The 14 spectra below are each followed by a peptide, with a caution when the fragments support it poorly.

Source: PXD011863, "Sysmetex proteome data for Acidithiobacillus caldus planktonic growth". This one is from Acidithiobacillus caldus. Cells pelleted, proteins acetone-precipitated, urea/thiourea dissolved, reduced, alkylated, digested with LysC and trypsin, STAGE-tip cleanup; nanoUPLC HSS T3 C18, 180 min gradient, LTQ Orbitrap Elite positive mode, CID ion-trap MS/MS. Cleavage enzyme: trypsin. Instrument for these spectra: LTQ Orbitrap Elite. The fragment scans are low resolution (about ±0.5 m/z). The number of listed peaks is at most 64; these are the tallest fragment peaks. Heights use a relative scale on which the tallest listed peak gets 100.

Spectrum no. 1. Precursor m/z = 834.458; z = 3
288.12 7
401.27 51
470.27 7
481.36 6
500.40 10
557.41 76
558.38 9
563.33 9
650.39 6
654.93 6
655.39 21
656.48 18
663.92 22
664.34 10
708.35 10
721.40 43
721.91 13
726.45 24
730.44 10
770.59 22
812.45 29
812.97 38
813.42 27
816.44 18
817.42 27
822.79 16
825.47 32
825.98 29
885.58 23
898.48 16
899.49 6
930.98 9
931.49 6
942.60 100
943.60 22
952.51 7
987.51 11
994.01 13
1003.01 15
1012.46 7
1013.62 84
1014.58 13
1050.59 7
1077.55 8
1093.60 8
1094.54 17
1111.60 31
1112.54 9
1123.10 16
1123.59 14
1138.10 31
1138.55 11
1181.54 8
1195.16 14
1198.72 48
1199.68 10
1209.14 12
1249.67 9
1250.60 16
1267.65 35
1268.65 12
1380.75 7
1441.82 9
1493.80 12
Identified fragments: 401.27 y7++, 470.27 b4, 655.39 b6, 708.35 b14++ or b7-H2O, 721.40 y21+++, 726.45 b7, 987.51 y9
Call: (carb)-VVVEKGAIIPPGLVVGEDPVEDAR - 25%

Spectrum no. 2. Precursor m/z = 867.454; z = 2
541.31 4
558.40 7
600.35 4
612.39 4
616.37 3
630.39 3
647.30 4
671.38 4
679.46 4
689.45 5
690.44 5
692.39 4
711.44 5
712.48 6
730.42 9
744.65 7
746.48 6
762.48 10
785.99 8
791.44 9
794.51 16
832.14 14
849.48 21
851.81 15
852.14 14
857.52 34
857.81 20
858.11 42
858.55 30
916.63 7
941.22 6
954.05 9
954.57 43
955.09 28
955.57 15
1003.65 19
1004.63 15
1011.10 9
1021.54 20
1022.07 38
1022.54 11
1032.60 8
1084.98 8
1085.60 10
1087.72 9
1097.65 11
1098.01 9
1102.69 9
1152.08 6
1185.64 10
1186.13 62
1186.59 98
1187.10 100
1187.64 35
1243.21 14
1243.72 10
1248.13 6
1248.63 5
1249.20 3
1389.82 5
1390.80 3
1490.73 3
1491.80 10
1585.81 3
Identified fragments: 541.31 y6-NH3, 558.40 y6, 600.35 y13-H2O++, 612.39 b6-H2O, 630.39 b6, 671.38 y7-H2O, 689.45 y7, 711.44 b7-H2O, 712.48 b7-NH3, 857.52 precursor-H2O++, 916.63 y10, 1003.65 y11, 1004.63 y11 isotope, 1085.60 y12-NH3, 1102.69 y12, 1389.82 y15, 1390.80 y15 isotope, 1490.73 y16, 1585.81 b17
Call: LQTDGDVSGGIMAALGVK via the M+2 peak - 85%

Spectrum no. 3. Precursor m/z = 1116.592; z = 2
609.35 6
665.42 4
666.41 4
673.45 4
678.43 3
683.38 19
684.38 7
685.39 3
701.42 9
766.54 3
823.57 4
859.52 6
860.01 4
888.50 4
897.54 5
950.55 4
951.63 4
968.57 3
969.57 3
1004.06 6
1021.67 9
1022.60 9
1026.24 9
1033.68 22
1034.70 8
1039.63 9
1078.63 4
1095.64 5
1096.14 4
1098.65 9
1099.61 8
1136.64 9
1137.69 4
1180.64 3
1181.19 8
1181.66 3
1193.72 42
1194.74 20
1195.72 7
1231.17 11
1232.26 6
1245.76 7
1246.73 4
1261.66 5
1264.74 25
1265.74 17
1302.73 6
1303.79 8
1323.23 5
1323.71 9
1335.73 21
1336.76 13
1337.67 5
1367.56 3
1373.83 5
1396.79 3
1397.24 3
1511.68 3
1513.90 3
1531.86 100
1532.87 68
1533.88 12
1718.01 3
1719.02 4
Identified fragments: 609.35 y5, 673.45 a6, 683.38 b6-H2O, 701.42 b6, 766.54 y15++, 823.57 y7, 859.52 y16++, 897.54 b8, 950.55 b9-H2O, 951.63 b9-NH3, 968.57 b9, 1021.67 b10-H2O, 1033.68 y9, 1034.70 y9 isotope, 1039.63 b10, 1078.63 b11-H2O, 1136.64 y10, 1137.69 y10 isotope, 1181.66 b12-H2O, 1193.72 y11, 1194.74 y11 isotope, 1264.74 y12, 1265.74 y12 isotope, 1335.73 y13, 1336.76 y13 isotope, 1513.90 y15-H2O, 1531.86 y15, 1532.87 y15 isotope, 1718.01 y16
Call: LINSSWPVAAGCPLTLDIFSK - 90%

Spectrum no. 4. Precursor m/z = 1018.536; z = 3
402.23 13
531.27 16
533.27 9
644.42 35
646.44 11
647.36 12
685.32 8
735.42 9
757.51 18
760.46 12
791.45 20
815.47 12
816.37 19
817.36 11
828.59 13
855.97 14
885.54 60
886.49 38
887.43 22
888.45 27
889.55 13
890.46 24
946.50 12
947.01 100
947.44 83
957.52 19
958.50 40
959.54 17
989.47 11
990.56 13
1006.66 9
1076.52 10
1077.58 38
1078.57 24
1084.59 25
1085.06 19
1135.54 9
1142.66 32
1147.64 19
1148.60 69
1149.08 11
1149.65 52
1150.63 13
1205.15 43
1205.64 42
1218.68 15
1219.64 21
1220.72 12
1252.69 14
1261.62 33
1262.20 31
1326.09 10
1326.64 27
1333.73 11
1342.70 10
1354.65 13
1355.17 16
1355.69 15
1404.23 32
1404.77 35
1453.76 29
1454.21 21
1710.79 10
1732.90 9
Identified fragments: 402.23 y4, 531.27 y5, 644.42 y6, 735.42 b14++, 757.51 y7, 828.59 y8, 885.54 y9, 886.49 y9 isotope, 947.44 b18-H2O++, 1085.06 b20++, 1135.54 y22++, 1142.66 y11, 1149.08 b22++, 1205.64 b23++, 1262.20 b24++, 1326.64 b25++, 1342.70 y13, 1355.17 b26++, 1404.77 b27++, 1454.21 b28++
Call: AVVEQ(deam)EQSAERGALLESIQEGAILEGVVK - 25%; else AVVEQEQ(deam)SAERGALLESIQEGAILEGVVK - 25%; else AVVEQEQSAERGALLESIQEGAILEGVVK via the M+1 peak - 15%; else AVVEQEQSAERGALLESIQ(deam)EGAILEGVVK - 15%

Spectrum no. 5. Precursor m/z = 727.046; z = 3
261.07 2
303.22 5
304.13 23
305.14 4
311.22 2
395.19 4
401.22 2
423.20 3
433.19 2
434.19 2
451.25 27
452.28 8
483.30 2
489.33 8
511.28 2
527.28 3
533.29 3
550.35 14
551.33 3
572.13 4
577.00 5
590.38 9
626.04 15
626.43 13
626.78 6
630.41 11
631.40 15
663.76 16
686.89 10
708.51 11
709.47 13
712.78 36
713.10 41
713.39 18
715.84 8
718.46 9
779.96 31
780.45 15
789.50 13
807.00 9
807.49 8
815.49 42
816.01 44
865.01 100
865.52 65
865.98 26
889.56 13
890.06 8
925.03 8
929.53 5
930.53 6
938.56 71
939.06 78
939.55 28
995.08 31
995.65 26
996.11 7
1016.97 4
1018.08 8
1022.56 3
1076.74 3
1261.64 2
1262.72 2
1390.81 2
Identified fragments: 303.22 y2, 304.13 b2, 423.20 a3, 451.25 b3, 452.28 b3 isotope, 489.33 y4, 550.35 b4, 551.33 b4 isotope, 590.38 y5, 626.04 y17+++, 630.41 y11++, 631.40 b11++, 663.76 y18+++, 686.89 y12++ or b12-H2O++, 713.39 y13-H2O++, 718.46 y6, 779.96 y14++, 789.50 y7, 807.49 b7, 815.49 y15++, 865.01 y16++, 929.53 y17-H2O++, 938.56 y17++, 995.08 y18++, 1016.97 b18++, 1076.74 b9, 1261.64 b11, 1390.81 b12
Call: (carb)-FLFVADAIRNAEAQTGERK - 85%

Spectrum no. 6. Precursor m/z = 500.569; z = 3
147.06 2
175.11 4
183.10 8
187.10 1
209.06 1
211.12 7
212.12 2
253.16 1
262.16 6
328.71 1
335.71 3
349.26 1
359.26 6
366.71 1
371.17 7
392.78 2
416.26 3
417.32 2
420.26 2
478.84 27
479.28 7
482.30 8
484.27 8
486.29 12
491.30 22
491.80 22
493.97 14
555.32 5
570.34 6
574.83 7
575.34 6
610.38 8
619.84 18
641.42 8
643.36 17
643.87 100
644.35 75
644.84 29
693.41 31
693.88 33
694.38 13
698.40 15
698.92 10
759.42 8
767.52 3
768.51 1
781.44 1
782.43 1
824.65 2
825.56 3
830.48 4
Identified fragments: 175.11 b1, 262.16 y2, 335.71 y6++, 484.27 b8++, 555.32 b10++, 619.84 b11++, 759.42 b6, 830.48 b7
Call: (carb)-MVREAEAHAAEDK - 35%

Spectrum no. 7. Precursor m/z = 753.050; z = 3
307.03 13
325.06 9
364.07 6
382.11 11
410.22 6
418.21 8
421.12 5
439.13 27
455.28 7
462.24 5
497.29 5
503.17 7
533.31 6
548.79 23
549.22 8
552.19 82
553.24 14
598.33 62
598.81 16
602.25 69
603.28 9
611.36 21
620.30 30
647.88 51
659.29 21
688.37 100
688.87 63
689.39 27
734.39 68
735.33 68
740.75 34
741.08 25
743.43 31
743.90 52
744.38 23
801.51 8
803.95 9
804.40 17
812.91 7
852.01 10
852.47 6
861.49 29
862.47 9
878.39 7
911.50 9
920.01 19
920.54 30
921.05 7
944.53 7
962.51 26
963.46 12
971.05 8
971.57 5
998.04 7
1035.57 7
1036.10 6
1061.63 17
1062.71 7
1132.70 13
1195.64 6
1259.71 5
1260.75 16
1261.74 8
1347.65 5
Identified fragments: 418.21 y4, 533.31 y5, 548.79 b10++, 598.33 b11++, 647.88 b12++ or y19+++, 801.51 y16++, 803.95 b16-H2O++, 804.40 y8, 812.91 b16++, 852.01 y17++, 861.49 y9, 920.01 b18++, 944.53 y10-H2O, 962.51 y10, 971.05 y19++, 998.04 b20-H2O++, 1035.57 y20++, 1061.63 y11, 1062.71 y11 isotope, 1195.64 b11
Call: VSETHTVRGEVVTGTAVDSSPK via the M+1 peak - 90%

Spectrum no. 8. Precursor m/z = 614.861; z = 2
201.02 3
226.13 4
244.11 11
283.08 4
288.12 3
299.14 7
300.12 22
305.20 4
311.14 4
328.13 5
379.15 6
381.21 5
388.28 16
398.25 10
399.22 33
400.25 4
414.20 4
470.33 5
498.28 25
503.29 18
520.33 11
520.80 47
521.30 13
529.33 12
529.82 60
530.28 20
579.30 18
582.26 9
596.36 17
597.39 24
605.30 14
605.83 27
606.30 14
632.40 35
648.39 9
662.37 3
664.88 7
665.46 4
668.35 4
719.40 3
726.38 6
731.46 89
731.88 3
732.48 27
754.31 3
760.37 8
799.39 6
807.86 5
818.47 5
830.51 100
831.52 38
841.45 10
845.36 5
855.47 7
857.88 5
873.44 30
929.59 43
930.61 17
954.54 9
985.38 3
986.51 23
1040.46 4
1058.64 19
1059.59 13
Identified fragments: 283.08 b3-NH3, 300.12 b3, 381.21 b4-H2O, 388.28 y3, 399.22 b4, 400.25 b4 isotope, 470.33 a5, 498.28 b5, 503.29 y4, 520.80 y9-H2O++, 529.82 y9++, 579.30 b6-H2O or y10++, 597.39 b6, 605.83 precursor-H2O++, 632.40 y5, 726.38 b7, 731.46 y6, 830.51 y7, 831.52 y7 isotope, 841.45 b8, 929.59 y8, 930.61 y8 isotope, 954.54 b9, 1058.64 y9, 1059.59 y9 isotope
Call: AVQ(deam)VVVEDLKK - 98%

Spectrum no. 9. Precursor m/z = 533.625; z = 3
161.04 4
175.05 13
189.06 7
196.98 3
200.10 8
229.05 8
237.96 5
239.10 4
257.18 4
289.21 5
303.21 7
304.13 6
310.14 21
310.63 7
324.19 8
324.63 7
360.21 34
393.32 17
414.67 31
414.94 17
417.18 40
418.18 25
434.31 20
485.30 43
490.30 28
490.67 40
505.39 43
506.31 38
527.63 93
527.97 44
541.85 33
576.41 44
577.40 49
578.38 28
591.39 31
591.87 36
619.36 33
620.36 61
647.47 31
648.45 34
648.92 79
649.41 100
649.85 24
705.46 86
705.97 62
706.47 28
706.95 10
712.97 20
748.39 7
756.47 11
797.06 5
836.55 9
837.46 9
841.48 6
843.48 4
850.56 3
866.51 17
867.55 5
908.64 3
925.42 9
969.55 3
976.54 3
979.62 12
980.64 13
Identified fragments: 161.04 a2, 175.05 y1, 189.06 b2, 310.14 y5++, 324.19 y8+++, 393.32 y3, 417.18 b4, 485.30 y8++, 490.67 b9++, 527.63 precursor-H2O+++, 541.85 y9++, 591.39 y10++, 619.36 y5, 648.92 y11++, 705.46 y12++, 756.47 y6, 969.55 y8, 979.62 b9
Call: STLDVIGRHPEAFR via the M+1 peak - 90%

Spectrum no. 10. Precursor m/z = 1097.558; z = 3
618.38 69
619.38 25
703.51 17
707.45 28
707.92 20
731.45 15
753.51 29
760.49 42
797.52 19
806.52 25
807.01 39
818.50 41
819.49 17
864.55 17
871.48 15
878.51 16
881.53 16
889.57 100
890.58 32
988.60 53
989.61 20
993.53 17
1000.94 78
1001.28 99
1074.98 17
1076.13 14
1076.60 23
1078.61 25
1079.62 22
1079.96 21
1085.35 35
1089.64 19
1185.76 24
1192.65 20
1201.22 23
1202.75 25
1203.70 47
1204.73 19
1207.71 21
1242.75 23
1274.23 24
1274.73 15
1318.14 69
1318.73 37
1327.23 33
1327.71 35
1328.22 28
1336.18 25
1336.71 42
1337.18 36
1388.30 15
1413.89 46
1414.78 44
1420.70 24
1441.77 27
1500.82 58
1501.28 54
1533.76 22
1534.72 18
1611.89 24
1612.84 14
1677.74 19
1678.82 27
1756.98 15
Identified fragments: 618.38 y6, 619.38 y6 isotope, 707.45 y14++, 731.45 y7, 797.52 y16-H2O++, 806.52 y16++, 818.50 y8, 819.49 y8 isotope, 864.55 b9, 871.48 y9-H2O, 878.51 y18++, 889.57 y9, 890.58 y9 isotope, 988.60 y10, 989.61 y10 isotope, 993.53 b10, 1185.76 y12-H2O, 1203.70 y12, 1204.73 y12 isotope, 1207.71 b12, 1327.23 b26-H2O++, 1336.18 b26++, 1413.89 y14, 1414.78 y14 isotope, 1533.76 b14, 1534.72 b14 isotope, 1611.89 y16, 1612.84 y16 isotope, 1677.74 b16
Call: ASAGLLDHVEVDYYGSPTPLSQVASISVADAR via the M+2 peak - 90%

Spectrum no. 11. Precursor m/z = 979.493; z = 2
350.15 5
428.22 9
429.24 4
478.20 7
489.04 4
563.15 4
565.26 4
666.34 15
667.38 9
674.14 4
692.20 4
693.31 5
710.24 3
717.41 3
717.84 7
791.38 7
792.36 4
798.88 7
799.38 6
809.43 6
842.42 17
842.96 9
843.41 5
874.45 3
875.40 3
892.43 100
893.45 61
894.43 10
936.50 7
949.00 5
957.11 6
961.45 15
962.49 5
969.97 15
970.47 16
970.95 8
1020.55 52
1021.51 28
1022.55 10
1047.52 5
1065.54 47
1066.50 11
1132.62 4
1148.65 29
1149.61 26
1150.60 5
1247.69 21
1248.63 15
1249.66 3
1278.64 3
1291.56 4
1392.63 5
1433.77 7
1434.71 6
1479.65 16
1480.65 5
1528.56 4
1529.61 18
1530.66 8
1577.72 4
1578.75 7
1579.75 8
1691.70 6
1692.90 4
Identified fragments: 563.15 b5-H2O, 565.26 y4, 666.34 y5, 667.38 y5 isotope, 692.20 b6-H2O, 710.24 b6, 717.41 y12++, 791.38 b7-H2O, 792.36 b7-H2O isotope, 798.88 y13++, 809.43 b7, 842.42 y14++, 874.45 y7-H2O, 875.40 y7-NH3, 892.43 y7, 893.45 y7 isotope, 969.97 precursor-H2O++, 1020.55 y8, 1021.51 y8 isotope, 1047.52 b9-H2O, 1065.54 b9, 1066.50 b9 isotope, 1148.65 y9, 1149.61 y9 isotope, 1247.69 y10, 1248.63 y10 isotope, 1291.56 b11, 1392.63 b12, 1433.77 y12, 1434.71 y12 isotope, 1578.75 y13-H2O, 1579.75 y13-NH3
Call: SWSYGEVKKPETINYR via the M+1 peak - 99%

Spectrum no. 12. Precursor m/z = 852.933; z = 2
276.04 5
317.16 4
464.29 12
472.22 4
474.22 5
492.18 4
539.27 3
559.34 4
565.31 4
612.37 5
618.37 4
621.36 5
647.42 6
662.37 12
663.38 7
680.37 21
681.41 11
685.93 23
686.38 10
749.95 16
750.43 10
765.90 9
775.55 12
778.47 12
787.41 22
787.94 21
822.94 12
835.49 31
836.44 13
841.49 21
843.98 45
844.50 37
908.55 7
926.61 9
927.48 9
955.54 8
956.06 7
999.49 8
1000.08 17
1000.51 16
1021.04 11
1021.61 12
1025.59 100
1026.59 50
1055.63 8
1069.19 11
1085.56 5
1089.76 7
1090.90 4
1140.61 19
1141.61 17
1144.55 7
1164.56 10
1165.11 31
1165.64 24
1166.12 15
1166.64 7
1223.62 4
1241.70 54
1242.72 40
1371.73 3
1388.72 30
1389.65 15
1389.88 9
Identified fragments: 317.16 y3, 464.29 y4, 565.31 y5, 621.36 b11++, 662.37 y6-H2O, 680.37 y6, 681.41 y6 isotope, 765.90 y14-H2O++, 787.41 b14++, 843.98 precursor-H2O++, 908.55 b8-H2O, 926.61 b8, 1025.59 b9, 1026.59 b9 isotope, 1140.61 b10, 1141.61 b10 isotope, 1144.55 y10, 1223.62 b11-H2O, 1241.70 b11, 1242.72 b11 isotope, 1371.73 b12-NH3, 1388.72 b12, 1389.65 b12 isotope
Call: (carb)-LGFTVDHIVDTFQGL - 85%

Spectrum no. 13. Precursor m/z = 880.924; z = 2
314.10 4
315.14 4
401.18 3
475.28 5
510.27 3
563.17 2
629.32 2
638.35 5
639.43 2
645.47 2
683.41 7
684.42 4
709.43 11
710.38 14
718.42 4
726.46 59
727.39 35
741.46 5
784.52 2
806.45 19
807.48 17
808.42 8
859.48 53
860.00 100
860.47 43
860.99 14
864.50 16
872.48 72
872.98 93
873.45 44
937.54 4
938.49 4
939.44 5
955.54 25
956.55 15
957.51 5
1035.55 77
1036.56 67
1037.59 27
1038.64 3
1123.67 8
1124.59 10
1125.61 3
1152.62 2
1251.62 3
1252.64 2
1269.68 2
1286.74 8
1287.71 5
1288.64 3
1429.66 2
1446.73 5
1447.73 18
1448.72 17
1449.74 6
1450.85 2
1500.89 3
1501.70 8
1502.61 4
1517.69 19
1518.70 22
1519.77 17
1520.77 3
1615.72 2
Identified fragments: 314.10 b3, 475.28 y4, 510.27 b5, 638.35 y5, 639.43 y5 isotope, 709.43 y6 or b7-NH3, 726.46 b7, 727.39 b7 isotope, 806.45 y7, 937.54 b10-H2O, 955.54 b10, 956.55 b10 isotope, 1035.55 y10, 1123.67 b12, 1251.62 y12, 1252.64 y12 isotope, 1269.68 b13-NH3, 1286.74 b13, 1287.71 b13 isotope, 1446.73 b14, 1447.73 y14, 1448.72 y14 isotope, 1517.69 b15, 1518.70 b15 isotope
Call: (carb)-GGRPVTDGATPAYC(cam)APK - 70%

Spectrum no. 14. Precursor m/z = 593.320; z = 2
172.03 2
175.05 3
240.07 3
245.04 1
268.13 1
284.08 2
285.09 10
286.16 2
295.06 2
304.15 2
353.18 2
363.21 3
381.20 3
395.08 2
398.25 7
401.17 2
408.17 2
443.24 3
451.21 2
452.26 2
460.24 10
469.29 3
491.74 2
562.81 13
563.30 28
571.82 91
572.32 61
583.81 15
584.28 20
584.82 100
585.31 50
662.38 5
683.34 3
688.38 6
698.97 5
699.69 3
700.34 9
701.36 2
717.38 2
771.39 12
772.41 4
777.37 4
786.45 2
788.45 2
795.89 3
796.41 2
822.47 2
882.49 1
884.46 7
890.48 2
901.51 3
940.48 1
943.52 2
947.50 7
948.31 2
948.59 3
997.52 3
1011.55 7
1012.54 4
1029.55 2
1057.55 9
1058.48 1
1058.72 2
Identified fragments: 175.05 y1, 285.09 b2, 304.15 y2, 381.20 b3-NH3, 398.25 b3, 443.24 y3-NH3, 460.24 y3, 469.29 b4, 572.32 y4-NH3, 584.28 precursor-H2O++, 700.34 y5-NH3, 701.36 y5-NH3 isotope, 717.38 y5, 771.39 y6-NH3, 772.41 y6-NH3 isotope, 788.45 y6, 882.49 b7, 884.46 y7-NH3, 901.51 y7, 997.52 y8-NH3, 1011.55 b8, 1012.54 b8 isotope
Call: (carb)-QLLAQERER - 85%